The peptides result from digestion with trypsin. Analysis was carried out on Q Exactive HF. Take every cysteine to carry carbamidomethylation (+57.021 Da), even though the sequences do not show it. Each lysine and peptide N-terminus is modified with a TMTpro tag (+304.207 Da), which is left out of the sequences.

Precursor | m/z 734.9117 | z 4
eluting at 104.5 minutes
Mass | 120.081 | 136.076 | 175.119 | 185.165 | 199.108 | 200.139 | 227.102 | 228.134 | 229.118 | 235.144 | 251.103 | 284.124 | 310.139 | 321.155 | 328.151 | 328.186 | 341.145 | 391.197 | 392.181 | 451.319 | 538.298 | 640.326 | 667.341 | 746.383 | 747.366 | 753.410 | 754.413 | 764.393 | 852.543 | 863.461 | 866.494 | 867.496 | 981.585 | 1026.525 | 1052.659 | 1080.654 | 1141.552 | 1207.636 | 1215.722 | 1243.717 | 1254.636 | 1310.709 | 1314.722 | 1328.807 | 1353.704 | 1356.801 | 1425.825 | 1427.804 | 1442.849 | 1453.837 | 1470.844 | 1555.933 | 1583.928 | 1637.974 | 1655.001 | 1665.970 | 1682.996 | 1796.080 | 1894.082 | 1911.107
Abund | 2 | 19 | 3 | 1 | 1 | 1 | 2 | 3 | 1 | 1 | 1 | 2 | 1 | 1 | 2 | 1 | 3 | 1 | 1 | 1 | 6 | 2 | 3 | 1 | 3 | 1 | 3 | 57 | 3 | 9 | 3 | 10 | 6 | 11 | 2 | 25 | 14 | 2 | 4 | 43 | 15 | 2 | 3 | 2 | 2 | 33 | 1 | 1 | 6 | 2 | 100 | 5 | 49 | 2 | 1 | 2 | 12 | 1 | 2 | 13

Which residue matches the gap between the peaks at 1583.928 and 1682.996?
Spacing 99.068 -> valine (V), residue mass 99.068.

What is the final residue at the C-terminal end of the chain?
The residue is arginine (R).

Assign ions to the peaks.
175.119 (y1 +R) | 538.298 (y4 +TVY) | 667.341 (y5 +E) | 764.393 (y6 +P) | 863.461 (y7 +V) | 1026.525 (y8 +Y) | 1141.552 (y9 +D) | 1254.636 (y10 +L) | 1353.704 (y11 +V) | 852.543 (b2 +KD) | 981.585 (b3 +E) | 1080.654 (b4 +V) | 1243.717 (b5 +Y) | 1356.801 (b6 +L) | 1470.844 (b7 +N) | 1583.928 (b8 +L) | 1682.996 (b9 +V) | 1796.080 (b10 +L) | 1911.107 (b11 +D) | 321.155 (y2-NH3) | 746.383 (y6-H2O) | 747.366 (y6-NH3) | 1665.970 (b9-NH3) | 1894.082 (b11-NH3) | 1052.659 (a4) | 1215.722 (a5) | 1328.807 (a6) | 1442.849 (a7) | 1555.933 (a8) | 1655.001 (a9) | 199.108 (PE-CO internal) | 200.139 (LN-CO internal) | 227.102 (PE internal) | 228.134 (LN internal) | 229.118 (EV internal) | 310.139 (PET-H2O internal) | 328.151 (PET internal) | 328.186 (VLD internal) | 391.197 (YLN internal) | 392.181 (EVY internal) | 136.076 (Y immonium)

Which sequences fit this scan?
KDEVYLNLVLDYVPETVYR
Confidence in the match: 99%
Other candidates: none